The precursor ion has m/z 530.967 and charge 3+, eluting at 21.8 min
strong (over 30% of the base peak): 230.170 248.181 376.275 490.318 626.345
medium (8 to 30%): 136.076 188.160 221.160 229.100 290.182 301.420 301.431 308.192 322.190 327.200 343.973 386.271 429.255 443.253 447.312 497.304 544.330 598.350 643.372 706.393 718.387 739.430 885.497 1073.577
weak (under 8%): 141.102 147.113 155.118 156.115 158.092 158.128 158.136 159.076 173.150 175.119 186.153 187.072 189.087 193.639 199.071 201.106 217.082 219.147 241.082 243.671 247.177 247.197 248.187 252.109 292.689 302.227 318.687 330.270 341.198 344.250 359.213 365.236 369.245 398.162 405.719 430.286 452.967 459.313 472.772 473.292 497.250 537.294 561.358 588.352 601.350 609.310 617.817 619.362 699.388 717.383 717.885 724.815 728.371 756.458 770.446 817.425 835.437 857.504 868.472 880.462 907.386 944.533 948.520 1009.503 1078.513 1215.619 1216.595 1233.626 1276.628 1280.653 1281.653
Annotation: b1++ = 193.639; whole tag = 230.170; b3++ = 322.190; y1+ = 376.275; b1+ = 386.271; b5++ = 443.253; y2-NH3+ = 473.292; y2+ = 490.318; b2-NH3+ = 497.304; y3-H2O+ = 601.350; y3+ = 619.362; b3-NH3+ = 626.345; b3+ = 643.372; y4+ = 706.393; b4-NH3+ = 739.430; b4+ = 756.458; y5-H2O+ = 817.425; y5+ = 835.437; a5+ = 857.504; b5-NH3+ = 868.472; b5+ = 885.497; y6+ = 948.520; b8+ = 1215.619
First choice: [+229.1629]-RQELESENK[+229.1629]
ID confidence: 0.99
Calculated monoisotopic mass: 1589.8779 Da
Backbone bonds with an ion: 7 of 8
Measured neutral mass: 1589.879 Da
Residues whose order the peaks leave open: Q2-E3

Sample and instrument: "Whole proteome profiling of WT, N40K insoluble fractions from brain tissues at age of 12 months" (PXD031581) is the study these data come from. Sample source (organism): Mus musculus. Conditions of this sample: run type: fraction series; material: hippocampus; time: 12 months of age; extract: RIPA-insoluble fraction (8 M urea, 2% SDS); tmt mix: wild type and N40K transgenic; fraction: 28. The peptides result from digestion with trypsin. Mass spectrometer Q Exactive HF, fragmentation HCD.